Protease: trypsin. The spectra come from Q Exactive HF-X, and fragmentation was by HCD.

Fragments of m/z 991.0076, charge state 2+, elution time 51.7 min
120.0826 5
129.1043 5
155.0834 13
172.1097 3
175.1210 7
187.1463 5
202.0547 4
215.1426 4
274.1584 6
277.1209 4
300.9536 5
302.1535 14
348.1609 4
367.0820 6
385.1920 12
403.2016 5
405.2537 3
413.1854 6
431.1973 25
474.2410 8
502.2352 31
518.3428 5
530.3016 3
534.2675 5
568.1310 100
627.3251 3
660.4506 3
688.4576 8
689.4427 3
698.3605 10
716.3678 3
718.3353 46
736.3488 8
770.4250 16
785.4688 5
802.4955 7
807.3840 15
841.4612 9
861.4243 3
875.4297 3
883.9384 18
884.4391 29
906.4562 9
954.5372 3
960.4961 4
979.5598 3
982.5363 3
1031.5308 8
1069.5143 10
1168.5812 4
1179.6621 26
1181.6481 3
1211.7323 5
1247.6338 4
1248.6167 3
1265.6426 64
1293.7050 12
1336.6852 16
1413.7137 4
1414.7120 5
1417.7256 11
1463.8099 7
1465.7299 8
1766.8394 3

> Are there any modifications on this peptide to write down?
Yes, this peptide has oxidation on W13.

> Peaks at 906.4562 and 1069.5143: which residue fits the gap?
The gap equals 163.0581 and corresponds to tyrosine (Y), which has a residue mass of 163.0633.

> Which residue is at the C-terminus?
Arginine, i.e. R.

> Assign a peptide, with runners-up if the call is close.
LTPGFEAPVYVAW(+15.99)SASNR (90%)

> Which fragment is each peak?
1265.6426 y11, 718.3353 y6-H2O, 502.2352 int PGFEA, 884.4391 y16++ 13C, 431.1973 int PGFE, 883.9384 y16++, 1336.6852 y12, 807.3840 y7, 302.1535 int PGF, 698.3605 b7-H2O, 1069.5143 y9, 906.4562 y8, 1465.7299 y13, 736.3488 y6, 175.1210 y1, 120.0826 imm. F, 403.2016 int TPGF, 187.1463 a2, 534.2675 y5, 1247.6338 y11-H2O, 348.1609 int FEA, 215.1426 b2, 1168.5812 y10, 875.4297 y16-NH3++, 716.3678 b7, 530.3016 int PVYVA, 1248.6167 y11-NH3, 627.3251 b6-H2O, 1766.8394 y16

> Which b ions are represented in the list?
b2 and b7.

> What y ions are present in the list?
y1, y5, y6, y7, y8, y9, y10, y11, y12, y13 and y16.

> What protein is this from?
Glutamine synthetase (glnA, A0AB35FXQ4, Leuconostoc gelidum), residues 303 to 320; it is shared, with other genes numbering 1.